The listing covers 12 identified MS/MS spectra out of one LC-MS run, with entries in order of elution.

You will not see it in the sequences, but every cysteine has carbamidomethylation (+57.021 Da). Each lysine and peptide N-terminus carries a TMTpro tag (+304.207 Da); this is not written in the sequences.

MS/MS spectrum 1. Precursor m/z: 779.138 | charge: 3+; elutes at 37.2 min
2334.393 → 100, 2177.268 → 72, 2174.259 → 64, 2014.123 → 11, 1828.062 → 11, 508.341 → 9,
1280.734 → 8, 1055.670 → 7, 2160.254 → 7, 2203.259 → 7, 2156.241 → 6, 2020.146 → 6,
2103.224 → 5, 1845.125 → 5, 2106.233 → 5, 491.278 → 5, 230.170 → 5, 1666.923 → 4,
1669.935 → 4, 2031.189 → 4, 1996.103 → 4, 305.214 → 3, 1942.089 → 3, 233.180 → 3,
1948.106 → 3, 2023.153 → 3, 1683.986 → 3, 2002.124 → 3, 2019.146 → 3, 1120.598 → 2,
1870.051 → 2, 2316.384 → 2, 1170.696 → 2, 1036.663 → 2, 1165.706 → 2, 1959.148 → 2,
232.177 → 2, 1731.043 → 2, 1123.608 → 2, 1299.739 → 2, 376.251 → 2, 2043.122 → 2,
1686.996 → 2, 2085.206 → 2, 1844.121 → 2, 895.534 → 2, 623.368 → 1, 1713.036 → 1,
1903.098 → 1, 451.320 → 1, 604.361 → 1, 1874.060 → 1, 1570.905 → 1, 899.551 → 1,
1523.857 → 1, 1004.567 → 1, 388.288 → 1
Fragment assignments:
  451.320 y1
  508.341 y2
  623.368 y3
  1055.670 y4
  1170.696 y5
  1299.739 y6
  1845.125 y8
  376.251 b1
  491.278 b2
  604.361 b3
  1036.663 b4
  1165.706 b5
  1280.734 b6
  1713.036 b7
  1828.062 b8
  305.214 intact tag
Matches:
1) ADIKEDKDGK, 90%
Calculated mass: 2334.3901 Da | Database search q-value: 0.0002

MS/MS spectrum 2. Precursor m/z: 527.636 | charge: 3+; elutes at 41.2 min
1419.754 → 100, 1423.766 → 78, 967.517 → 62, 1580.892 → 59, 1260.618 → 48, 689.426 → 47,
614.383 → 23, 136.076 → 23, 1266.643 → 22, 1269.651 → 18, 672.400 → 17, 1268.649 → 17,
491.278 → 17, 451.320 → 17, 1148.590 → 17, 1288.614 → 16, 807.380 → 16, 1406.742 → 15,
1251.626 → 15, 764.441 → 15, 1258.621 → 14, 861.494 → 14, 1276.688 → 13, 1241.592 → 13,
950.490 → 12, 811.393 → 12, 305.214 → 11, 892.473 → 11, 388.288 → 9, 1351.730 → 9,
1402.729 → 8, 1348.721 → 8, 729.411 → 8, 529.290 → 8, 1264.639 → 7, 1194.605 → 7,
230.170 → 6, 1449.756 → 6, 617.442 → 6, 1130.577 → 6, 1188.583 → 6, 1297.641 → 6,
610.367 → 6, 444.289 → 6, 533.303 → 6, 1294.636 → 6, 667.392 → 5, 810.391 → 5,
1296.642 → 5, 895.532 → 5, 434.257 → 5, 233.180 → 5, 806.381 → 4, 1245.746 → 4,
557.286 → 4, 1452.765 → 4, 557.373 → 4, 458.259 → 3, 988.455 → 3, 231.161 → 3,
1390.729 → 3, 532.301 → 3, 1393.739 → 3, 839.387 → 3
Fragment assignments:
  451.320 y1
  614.383 y2
  729.411 y3
  892.473 y4
  231.161 b1(2+)
  689.426 b3
  967.517 b5
  1130.577 b6
  557.373 b2-NH3
  672.400 b3-NH3
  950.490 b5-NH3
  1580.892 prec
  136.076 Imm-Y
  305.214 intact tag
Matches:
1) RLDYDYK, 99%
Calculated mass: 1579.8855 Da | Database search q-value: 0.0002 | From protein: Endophilin-A3 (Sh3gl3, O35180)

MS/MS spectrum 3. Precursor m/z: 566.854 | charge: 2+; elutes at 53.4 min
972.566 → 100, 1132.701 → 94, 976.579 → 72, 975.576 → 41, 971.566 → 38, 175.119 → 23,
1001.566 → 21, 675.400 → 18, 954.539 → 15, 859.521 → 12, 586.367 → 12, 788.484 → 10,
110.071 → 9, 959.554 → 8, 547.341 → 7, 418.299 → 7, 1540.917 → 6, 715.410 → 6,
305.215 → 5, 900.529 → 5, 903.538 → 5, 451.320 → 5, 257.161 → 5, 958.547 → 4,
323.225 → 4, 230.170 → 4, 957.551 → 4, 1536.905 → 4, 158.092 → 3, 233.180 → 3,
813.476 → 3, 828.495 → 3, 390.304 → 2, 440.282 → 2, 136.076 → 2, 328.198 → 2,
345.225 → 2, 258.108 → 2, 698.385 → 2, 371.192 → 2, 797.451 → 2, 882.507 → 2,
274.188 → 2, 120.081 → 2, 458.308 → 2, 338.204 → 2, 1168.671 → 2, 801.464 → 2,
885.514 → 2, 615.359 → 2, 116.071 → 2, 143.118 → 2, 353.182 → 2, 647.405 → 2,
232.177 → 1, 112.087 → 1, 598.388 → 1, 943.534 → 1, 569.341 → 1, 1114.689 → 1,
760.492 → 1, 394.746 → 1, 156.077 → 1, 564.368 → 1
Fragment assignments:
  175.119 y1
  274.188 y2
  345.225 y3
  458.308 y4
  586.367 y5
  715.410 y6
  418.299 b1
  547.341 b2
  675.400 b3
  788.484 b4
  859.521 b5
  158.092 y1-NH3
  257.161 y2-NH3
  328.198 y3-NH3
  569.341 y5-NH3
  698.385 y6-NH3
  390.304 a1
  647.405 a3
  760.492 a4
  1132.701 prec
  112.087 Imm-R-NH3
  305.215 intact tag
Matches:
1) IEQLAVR, 99%
Calculated mass: 1131.6936 Da | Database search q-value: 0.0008

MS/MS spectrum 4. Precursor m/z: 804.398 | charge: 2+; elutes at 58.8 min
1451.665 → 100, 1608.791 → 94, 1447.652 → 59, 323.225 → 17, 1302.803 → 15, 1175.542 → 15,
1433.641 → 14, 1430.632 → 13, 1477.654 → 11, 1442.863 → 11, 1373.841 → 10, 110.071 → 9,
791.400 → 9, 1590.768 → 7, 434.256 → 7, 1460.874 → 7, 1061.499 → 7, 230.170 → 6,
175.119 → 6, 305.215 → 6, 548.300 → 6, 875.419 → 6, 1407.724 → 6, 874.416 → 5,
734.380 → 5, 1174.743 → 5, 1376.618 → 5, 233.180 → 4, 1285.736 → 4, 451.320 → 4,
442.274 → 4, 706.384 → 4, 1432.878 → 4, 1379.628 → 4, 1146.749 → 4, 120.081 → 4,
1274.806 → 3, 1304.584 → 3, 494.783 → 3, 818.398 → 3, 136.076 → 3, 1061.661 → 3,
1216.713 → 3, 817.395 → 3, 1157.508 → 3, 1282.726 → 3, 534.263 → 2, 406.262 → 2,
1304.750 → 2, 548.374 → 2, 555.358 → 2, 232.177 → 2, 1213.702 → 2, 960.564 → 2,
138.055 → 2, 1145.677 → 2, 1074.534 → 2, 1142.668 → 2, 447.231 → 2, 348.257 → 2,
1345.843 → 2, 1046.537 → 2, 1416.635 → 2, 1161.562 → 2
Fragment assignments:
  175.119 y1
  447.231 y5
  534.263 y6
  817.395 y8
  874.416 y9
  434.256 b1
  548.300 b2
  734.380 b3
  791.400 b4
  1074.534 b6
  1161.562 b7
  1157.508 y11-NH3
  406.262 a1
  706.384 a3
  1046.537 a6
  305.215 intact tag
Matches:
1) ENWGPWSAGGSR, 90%
Calculated mass: 1606.7813 Da | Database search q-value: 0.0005 | From protein: Unconventional myosin-Ie (Myo1e, Q63356)

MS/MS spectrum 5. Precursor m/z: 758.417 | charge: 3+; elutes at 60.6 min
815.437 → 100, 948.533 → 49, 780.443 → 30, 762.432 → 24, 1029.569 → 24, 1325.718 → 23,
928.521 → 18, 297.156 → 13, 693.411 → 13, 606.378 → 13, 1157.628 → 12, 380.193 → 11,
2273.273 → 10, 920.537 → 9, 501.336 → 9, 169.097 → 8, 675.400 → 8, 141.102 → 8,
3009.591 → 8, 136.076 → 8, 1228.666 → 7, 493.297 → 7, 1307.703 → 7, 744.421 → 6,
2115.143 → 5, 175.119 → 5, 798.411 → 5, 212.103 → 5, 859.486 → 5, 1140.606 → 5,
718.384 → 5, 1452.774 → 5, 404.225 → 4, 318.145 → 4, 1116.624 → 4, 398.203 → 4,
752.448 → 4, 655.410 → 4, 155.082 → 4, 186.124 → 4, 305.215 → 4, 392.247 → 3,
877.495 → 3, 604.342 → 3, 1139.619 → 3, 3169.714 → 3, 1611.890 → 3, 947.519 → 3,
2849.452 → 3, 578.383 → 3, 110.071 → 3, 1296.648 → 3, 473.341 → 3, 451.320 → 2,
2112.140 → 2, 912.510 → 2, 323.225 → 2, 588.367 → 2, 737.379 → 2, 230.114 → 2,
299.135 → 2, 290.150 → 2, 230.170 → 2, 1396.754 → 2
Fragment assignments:
  175.119 y1
  404.225 y3
  604.342 y5
  718.384 y6
  815.437 y7
  928.521 y8
  1029.569 y9
  1157.628 y10
  1228.666 y11
  1325.718 y12
  1396.754 y13
  392.247 b1
  493.297 b2
  606.378 b3
  693.411 b4
  780.443 b5
  877.495 b6
  948.533 b7
  1116.624 b9
  798.411 y7-NH3
  1139.619 y10-H2O
  1140.606 y10-NH3
  1307.703 y12-H2O
  588.367 b3-H2O
  675.400 b4-H2O
  762.432 b5-H2O
  859.486 b6-H2O
  578.383 a3
  752.448 a5
  920.537 a7
  141.102 internal PA-CO
  169.097 internal PA
  212.103 internal PN
  230.114 internal QT
  297.156 internal PAQ
  299.135 internal PNS
  398.203 internal PAQT
  305.215 intact tag
Matches:
1) STLSSPAPAQTLPNSITQR, 99%
Calculated mass: 2272.2348 Da | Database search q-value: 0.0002

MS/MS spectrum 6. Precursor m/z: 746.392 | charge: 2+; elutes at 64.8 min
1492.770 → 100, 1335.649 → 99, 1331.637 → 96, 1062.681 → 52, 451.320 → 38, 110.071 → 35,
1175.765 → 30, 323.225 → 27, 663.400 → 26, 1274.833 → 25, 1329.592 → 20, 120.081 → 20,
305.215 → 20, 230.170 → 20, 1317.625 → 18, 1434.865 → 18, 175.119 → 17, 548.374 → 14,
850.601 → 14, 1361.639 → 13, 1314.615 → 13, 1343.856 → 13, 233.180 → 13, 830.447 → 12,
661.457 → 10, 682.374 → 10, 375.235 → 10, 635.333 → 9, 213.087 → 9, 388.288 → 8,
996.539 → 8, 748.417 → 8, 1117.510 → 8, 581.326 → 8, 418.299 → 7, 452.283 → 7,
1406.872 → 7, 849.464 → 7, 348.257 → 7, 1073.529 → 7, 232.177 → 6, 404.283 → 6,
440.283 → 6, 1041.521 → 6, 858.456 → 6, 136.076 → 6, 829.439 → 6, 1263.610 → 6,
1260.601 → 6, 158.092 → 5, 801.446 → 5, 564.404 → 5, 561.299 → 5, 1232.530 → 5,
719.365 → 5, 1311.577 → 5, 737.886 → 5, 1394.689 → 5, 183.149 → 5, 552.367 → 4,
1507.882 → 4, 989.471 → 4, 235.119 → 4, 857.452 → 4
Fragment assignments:
  175.119 y1
  857.452 y7
  1073.529 y9
  635.333 b3
  748.417 b4
  849.464 b5
  996.539 b6
  158.092 y1-NH3
  737.886 prec-NH3(2+)
  120.081 Imm-F
  305.215 intact tag
Matches:
1) NSEITFSFSR, 90%
Calculated mass: 1490.7690 Da | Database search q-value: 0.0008 | From protein: Protein phosphatase Mn(2+)-dependent 1K (Ppm1k, A6K136)

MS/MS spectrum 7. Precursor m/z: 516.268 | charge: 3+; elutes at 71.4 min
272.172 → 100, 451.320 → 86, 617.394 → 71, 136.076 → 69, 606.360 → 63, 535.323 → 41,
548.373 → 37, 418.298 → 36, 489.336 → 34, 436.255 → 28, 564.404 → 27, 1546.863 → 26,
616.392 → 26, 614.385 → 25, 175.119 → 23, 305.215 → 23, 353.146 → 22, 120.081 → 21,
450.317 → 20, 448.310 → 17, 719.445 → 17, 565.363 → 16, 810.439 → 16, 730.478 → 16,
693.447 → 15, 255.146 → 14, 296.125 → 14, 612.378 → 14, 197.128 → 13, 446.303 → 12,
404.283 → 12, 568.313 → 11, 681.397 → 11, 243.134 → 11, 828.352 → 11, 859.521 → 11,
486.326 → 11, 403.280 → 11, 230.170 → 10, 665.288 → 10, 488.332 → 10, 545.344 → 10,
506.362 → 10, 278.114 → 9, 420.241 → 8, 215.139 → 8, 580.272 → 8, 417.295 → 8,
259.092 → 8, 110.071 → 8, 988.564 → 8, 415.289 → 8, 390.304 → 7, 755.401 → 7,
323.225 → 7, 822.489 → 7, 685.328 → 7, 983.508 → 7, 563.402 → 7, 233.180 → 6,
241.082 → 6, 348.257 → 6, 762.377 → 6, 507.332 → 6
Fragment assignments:
  175.119 y1
  272.172 y2
  665.288 y5
  828.352 y6
  436.255 b1
  535.323 b2
  606.360 b3
  719.445 b4
  255.146 y2-NH3
  507.332 a2
  136.076 Imm-Y
  305.215 intact tag
Matches:
1) MVALYDYDPR, 99%
Calculated mass: 1545.7822 Da | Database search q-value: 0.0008 | From protein: RIMS-binding protein 2 (Rimbp2, Q9JIR1)

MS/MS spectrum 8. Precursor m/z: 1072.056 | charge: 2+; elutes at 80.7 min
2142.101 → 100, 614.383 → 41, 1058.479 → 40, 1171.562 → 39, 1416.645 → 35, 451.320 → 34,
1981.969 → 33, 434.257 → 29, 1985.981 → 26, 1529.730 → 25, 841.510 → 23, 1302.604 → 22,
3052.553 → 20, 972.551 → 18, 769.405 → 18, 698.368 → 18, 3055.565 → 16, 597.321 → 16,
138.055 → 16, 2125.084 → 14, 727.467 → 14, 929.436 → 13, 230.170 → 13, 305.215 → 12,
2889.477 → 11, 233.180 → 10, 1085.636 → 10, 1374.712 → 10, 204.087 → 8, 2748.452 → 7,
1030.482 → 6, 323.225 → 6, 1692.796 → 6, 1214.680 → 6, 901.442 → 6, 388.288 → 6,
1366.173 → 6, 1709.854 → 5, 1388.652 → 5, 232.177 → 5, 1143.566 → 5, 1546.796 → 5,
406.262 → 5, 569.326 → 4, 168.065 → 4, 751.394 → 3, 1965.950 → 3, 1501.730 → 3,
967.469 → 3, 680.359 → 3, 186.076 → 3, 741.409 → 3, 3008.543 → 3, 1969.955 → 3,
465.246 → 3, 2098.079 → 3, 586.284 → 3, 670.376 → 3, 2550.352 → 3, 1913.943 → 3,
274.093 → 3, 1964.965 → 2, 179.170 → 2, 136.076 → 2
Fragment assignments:
  451.320 y1
  614.383 y2
  727.467 y3
  841.510 y4
  972.551 y5
  1085.636 y6
  1214.680 y7
  1374.712 y8
  1546.796 y10
  1709.854 y11
  434.257 b1
  597.321 b2
  698.368 b3
  769.405 b4
  929.436 b5
  1058.479 b6
  1171.562 b7
  1302.604 b8
  1416.645 b9
  1529.730 b10
  1692.796 b11
  680.359 b3-H2O
  751.394 b4-H2O
  406.262 a1
  569.326 a2
  670.376 a3
  741.409 a4
  901.442 a5
  1030.482 a6
  1143.566 a7
  1388.652 a9
  1501.730 a10
  136.076 Imm-Y
  305.215 intact tag
Matches:
1) EYTACELMNIYK, 99%
Calculated mass: 2142.0986 Da | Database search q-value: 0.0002

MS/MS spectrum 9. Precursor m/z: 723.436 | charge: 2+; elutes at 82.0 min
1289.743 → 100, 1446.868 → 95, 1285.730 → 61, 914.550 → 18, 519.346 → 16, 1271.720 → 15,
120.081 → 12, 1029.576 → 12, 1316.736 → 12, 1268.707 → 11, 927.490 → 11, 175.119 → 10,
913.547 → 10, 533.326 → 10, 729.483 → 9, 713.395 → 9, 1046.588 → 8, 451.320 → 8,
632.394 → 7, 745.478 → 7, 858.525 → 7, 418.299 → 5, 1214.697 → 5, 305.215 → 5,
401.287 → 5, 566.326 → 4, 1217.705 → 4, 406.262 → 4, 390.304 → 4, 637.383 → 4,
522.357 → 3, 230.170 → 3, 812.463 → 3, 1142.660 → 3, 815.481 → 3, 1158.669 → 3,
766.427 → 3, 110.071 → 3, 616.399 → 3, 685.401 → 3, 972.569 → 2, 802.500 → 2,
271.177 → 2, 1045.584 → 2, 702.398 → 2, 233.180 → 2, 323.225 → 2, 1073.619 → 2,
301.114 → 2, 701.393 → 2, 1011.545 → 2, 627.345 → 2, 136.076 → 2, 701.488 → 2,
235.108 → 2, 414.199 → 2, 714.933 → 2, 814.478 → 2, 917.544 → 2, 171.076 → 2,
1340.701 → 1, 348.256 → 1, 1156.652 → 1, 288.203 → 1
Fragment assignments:
  175.119 y1
  288.203 y2
  401.287 y3
  701.393 y6
  814.478 y7
  913.547 y8
  418.299 b1
  533.326 b2
  632.394 b3
  745.478 b4
  802.500 b5
  1045.584 b7
  1158.669 b8
  271.177 y2-NH3
  627.345 y5-NH3
  1011.545 y9-NH3
  390.304 a1
  305.215 intact tag
Matches:
1) IDVIGNEILR, 90%
Calculated mass: 1444.8574 Da | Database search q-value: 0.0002 | From protein: Similar to CLIP-170-related protein (Predicted) (Clip3, A6J9W1)

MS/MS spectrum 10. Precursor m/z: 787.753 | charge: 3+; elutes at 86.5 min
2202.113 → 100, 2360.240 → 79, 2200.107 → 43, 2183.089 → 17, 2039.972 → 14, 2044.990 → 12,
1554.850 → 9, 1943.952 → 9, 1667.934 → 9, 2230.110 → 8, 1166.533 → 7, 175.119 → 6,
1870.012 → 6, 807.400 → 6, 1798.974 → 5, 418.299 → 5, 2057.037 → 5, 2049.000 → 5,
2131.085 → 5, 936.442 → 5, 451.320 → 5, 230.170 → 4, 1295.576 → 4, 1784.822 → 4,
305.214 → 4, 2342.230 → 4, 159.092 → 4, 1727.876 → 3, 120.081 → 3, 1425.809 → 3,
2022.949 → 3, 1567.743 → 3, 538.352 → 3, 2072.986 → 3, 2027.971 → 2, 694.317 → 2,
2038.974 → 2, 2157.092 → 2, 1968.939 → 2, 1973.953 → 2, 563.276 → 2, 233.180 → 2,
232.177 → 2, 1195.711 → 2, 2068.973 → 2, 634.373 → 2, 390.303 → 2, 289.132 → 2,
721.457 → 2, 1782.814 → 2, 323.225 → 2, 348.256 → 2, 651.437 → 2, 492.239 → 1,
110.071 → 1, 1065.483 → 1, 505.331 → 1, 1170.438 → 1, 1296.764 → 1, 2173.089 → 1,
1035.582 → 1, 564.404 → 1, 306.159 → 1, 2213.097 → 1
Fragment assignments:
  175.119 y1
  306.159 y2
  492.239 y3
  563.276 y4
  694.317 y5
  807.400 y6
  936.442 y7
  1065.483 y8
  1166.533 y9
  1295.576 y10
  1727.876 y11
  1943.952 y13
  418.299 b1
  505.331 b2
  634.373 b3
  1195.711 b5
  1296.764 b6
  1425.809 b7
  1554.850 b8
  1667.934 b9
  1798.974 b10
  1870.012 b11
  289.132 y2-NH3
  390.303 a1
  159.092 Imm-W
  305.214 intact tag
Matches:
1) LSEKETEELMAWMR, 99%
Calculated mass: 2360.2365 Da | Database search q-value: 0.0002 | From protein: Heat shock protein 75 kDa, mitochondrial (Trap1, Q5XHZ0)

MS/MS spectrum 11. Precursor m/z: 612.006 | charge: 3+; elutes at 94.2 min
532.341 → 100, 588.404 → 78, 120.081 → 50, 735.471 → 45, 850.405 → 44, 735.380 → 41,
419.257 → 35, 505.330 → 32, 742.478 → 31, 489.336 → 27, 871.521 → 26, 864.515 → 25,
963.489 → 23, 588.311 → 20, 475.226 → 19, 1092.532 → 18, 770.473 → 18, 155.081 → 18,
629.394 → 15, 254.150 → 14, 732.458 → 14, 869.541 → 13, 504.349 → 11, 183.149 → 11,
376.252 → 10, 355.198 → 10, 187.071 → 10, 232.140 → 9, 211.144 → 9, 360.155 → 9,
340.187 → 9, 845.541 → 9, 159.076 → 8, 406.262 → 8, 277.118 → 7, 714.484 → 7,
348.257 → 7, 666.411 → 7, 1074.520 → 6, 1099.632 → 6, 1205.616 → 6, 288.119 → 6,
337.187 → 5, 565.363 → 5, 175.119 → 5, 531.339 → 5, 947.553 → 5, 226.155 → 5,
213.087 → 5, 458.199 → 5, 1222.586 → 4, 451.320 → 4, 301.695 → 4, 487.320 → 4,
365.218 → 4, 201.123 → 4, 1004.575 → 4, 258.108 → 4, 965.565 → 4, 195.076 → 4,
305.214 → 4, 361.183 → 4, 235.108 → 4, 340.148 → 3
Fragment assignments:
  175.119 y1
  232.140 y2
  361.183 y3
  475.226 y4
  588.311 y5
  735.380 y6
  850.405 y7
  963.489 y8
  1092.532 y9
  1205.616 y10
  419.257 b1
  532.341 b2
  629.394 b3
  742.478 b4
  871.521 b5
  1099.632 b7
  458.199 y4-NH3
  1074.520 y9-H2O
  504.349 a2
  714.484 a4
  159.076 internal EG-CO
  183.149 internal LP-CO
  187.071 internal EG
  211.144 internal LP
  340.187 internal PLE
  120.081 Imm-F
  305.214 intact tag
Matches:
1) NLPLELDFLNEGR, 99%
Calculated mass: 1832.9957 Da | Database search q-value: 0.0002 | From protein: AarF domain-containing protein kinase 1 (Adck1, A0A8I5Y874)

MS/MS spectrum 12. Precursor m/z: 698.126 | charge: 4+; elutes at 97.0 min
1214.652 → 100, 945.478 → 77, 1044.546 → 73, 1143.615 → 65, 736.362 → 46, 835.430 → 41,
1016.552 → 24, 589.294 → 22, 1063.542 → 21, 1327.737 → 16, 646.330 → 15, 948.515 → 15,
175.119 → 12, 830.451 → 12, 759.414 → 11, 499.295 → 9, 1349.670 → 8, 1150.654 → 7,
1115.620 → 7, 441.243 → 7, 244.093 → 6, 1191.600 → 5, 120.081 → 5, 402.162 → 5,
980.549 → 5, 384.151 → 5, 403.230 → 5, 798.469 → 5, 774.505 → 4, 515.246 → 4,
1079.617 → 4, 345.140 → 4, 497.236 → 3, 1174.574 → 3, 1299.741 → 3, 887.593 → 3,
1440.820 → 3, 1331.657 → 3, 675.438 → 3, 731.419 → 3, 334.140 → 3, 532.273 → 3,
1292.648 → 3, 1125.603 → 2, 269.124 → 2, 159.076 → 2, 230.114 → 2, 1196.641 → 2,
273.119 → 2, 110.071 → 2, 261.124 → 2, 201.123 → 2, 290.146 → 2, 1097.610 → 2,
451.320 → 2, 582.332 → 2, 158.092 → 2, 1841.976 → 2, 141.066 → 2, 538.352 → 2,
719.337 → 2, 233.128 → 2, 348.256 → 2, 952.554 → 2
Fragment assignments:
  175.119 y1
  290.146 y2
  403.230 y3
  532.273 y4
  589.294 y5
  736.362 y6
  835.430 y7
  948.515 y8
  1063.542 y9
  1191.600 y10
  1292.648 y11
  1349.670 y12
  499.295 b2
  646.330 b3
  759.414 b4
  830.451 b5
  945.478 b6
  1044.546 b7
  1143.615 b8
  1214.652 b9
  1327.737 b10
  1440.820 b11
  1841.976 b15
  158.092 y1-NH3
  273.119 y2-NH3
  515.246 y4-NH3
  719.337 y6-NH3
  1174.574 y10-NH3
  1331.657 y12-H2O
  582.332 b3-CH4SO
  980.549 b7-CH4SO
  1079.617 b8-CH4SO
  1125.603 b8-H2O
  1150.654 b9-CH4SO
  1196.641 b9-H2O
  731.419 a4
  1016.552 a7
  1115.620 a8
  1299.741 a10
  141.066 internal GT-H2O
  159.076 internal GT
  230.114 internal TQ
  244.093 internal QD
  334.140 internal FGE
  345.140 internal TQD
  402.162 internal GTQD
  110.071 Imm-H
  120.081 Imm-F
Matches:
1) GHM(+15.99)LADVVAIIGTQDIVFGEIDR, 99%
Calculated mass: 2788.4754 Da | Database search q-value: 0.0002 | From protein: NADH dehydrogenase [ubiquinone] iron-sulfur protein 2, mitochondrial (Ndufs2, Q641Y2)

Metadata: Sample origin: Rattus norvegicus. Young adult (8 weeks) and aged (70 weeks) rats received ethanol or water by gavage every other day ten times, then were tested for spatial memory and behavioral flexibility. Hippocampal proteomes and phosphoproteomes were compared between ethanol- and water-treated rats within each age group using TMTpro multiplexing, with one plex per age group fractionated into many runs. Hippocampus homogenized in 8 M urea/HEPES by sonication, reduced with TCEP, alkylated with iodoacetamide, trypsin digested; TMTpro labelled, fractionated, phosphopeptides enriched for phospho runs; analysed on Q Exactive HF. Sample conditions: material: hippocampus; time: aged (70 weeks old at start); tmt mix: ethanol gavage and water gavage rats; fraction: 4. The enzyme used for digestion was trypsin. Recorded on Q Exactive HF.